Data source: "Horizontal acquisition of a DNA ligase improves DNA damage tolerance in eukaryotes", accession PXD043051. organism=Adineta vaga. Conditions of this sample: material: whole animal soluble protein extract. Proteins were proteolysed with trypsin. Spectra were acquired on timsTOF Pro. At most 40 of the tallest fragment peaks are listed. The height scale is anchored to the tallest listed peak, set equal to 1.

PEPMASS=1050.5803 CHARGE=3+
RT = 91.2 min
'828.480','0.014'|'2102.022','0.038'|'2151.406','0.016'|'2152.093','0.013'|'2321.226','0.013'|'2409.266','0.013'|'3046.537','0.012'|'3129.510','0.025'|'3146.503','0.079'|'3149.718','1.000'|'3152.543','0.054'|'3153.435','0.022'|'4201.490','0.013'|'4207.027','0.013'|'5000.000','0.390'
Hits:
- KVALSLESPQLSGNPLSIIGELTIDRENR | about even, 60%
- other | about even, 40%
Peaks accounted for:
- 2409.266: y22
- 828.480: b8
- 3149.718: precursor